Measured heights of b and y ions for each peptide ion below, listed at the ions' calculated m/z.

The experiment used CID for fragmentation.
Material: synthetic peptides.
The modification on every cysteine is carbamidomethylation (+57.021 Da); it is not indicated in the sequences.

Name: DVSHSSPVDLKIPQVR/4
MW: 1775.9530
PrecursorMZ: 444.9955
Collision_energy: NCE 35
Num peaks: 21
215.103 60 b2
263.616 10 b5^2+
307.132 20 b6^2+
323.534 20 y8^3+
355.659 110 b7^2+
356.557 30 y9^3+
388.908 240 y10^3+
405.193 130 b8^2+
417.919 10 y11^3+
427.285 160 y7^2+
439.194 20 b4
462.707 40 b9^2+
484.798 400 y8^2+
499.299 20 y4
501.932 10 b14^3+
521.626 999 y14^3+
534.332 60 y9^2+
582.859 190 y10^2+
583.296 80 b11^2+
613.258 60 b6
710.310 30 b7

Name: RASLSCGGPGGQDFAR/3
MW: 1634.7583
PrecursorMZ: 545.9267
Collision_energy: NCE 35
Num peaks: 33
175.119 10 y1
246.156 30 y2
315.178 10 b3
347.169 10 y6^2+
366.677 30 b7^2+
393.224 50 y3
395.187 170 b8^2+
424.206 999 y8^2+
428.262 40 b4
443.714 30 b9^2+
452.717 120 y9^2+
472.224 100 b10^2+
481.228 100 y10^2+
500.735 60 b11^2+
508.251 90 y4
515.294 40 b5
561.243 40 y11^2+
564.764 40 b12^2+
604.759 30 y12^2+
622.278 50 b13^2+
636.310 70 y5
661.301 10 y13^2+
675.324 60 b6
693.331 120 y6
695.812 80 b14^2+
731.331 60 b15^2+
732.346 100 b7
750.353 70 y7
789.367 400 b8
847.406 180 y8
904.427 20 y9
943.441 10 b10
961.449 30 y10

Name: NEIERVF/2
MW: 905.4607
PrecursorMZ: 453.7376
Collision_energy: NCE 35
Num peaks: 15
166.086 120 y1
244.093 410 b2
265.155 30 y2
321.664 20 b5^2+
332.195 10 y5^2+
357.177 350 b3
371.198 40 b6^2+
396.716 30 y6^2+
421.256 110 y3
486.219 40 b4
550.298 529 y4
642.321 50 b5
663.382 999 y5
741.389 160 b6
792.425 30 y6

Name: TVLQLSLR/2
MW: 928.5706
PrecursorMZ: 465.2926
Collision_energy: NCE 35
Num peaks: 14
175.119 20 y1
201.123 320 b2
288.203 90 y2
314.207 90 b3
365.235 400 y6^2+
375.235 190 y3
414.769 20 y7^2+
442.266 70 b4
488.319 220 y4
555.350 90 b5
616.378 260 y5
642.382 40 b6
729.462 999 y6
755.466 10 b7

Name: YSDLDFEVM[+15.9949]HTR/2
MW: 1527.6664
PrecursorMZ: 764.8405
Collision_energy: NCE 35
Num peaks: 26
251.103 50 b2
276.167 140 y2
366.130 300 b3
413.226 340 y3
468.224 80 y7^2+
479.214 90 b4
525.737 70 y8^2+
560.261 490 y4
582.279 490 y9^2+
594.241 360 b5
639.793 260 y10^2+
659.329 529 y5
677.785 20 b11^2+
683.309 300 y11^2+
741.309 120 b6
788.372 559 y6
870.352 140 b7
935.440 999 y7
969.420 140 b8
1050.467 739 y8
1116.455 60 b9
1163.551 100 y9
1253.514 120 b10
1278.578 90 y10
1354.562 80 b11
1365.610 20 y11

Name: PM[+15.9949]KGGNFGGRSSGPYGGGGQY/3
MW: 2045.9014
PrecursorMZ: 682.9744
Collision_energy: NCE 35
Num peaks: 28
310.140 20 y2
367.161 10 y3
481.204 20 y5
509.748 40 b10^2+
538.226 100 y6
553.264 40 b11^2+
593.268 20 y12^2+
596.780 100 b12^2+
601.276 50 b6
621.779 20 y13^2+
625.291 80 b13^2+
650.289 20 y14^2+
723.823 70 y15^2+
755.349 380 b15^2+
780.845 50 y16^2+
783.860 350 b16^2+
798.342 50 y8
809.356 60 y17^2+
812.370 280 b17^2+
837.866 50 y18^2+
840.881 340 b18^2+
855.363 40 y9
869.392 360 b19^2+
901.914 130 y19^2+
933.421 999 b20^2+
942.395 20 y10
975.432 10 y20^2+
1029.427 10 y11